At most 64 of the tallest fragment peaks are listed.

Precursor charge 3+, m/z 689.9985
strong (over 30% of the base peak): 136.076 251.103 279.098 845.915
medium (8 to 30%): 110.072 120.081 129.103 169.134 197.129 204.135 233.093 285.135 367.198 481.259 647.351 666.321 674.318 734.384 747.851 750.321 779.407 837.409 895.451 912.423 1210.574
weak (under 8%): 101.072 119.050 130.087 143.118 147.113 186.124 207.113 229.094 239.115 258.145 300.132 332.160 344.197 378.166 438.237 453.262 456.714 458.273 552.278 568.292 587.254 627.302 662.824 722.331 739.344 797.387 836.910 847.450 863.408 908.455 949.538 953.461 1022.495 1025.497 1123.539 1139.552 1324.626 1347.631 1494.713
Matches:
1. YDVPVFHSTNELNNAYGK (0.99)
Formula: C93H134N24O30; Calculated monoisotopic mass: 2066.9698 Da; Bond coverage: 16 of 17; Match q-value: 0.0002; Protein's organism: Plasmodium falciparum; Measured neutral mass: 2066.974 Da
Labelled peaks: 110.072 (immonium H), 120.081 (immonium F), 129.103 (y1-H2O), 130.087 (y1-NH3), 136.076 (immonium Y), 147.113 (y1), 169.134 (int. VP-CO), 186.124 (y2-H2O), 197.129 (int. VP), 204.135 (y2), 229.094 (int. NN), 251.103 (a2), 279.098 (b2), 285.135 (int. FH), 300.132 (int. NNA), 344.197 (int. PVF), 367.198 (y3), 378.166 (b3), 438.237 (y4), 481.259 (int. PVFH), 552.278 (y5), 568.292 (int. PVFHS), 666.321 (y6), 674.318 (y12^2+), 739.344 (y13-NH3^2+), 747.851 (y13^2+), 779.407 (y7), 797.387 (y14^2+), 836.910 (y15-H2O^2+), 837.409 (y15-NH3^2+), 845.915 (y15^2+), 895.451 (y16^2+), 908.455 (y8), 1022.495 (y9), 1123.539 (y10), 1210.574 (y11), 1347.631 (y12), 1494.713 (y13)

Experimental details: The sample analysed here came from Plasmodium falciparum 3D7. The study characterizes histone post-translational modifications in Plasmodium falciparum gametocytes across development. Histones were extracted from early (day 4, stage II), middle (day 8, stage III-IV) and late (day 12, stage V) gametocytes and analysed by mass spectrometry. The sample: strain: 3D7; material: gametocytes; extract: acid-extracted histones, in-gel digest. The proteins underwent trypsin digestion. The instrument used was Q Exactive Plus.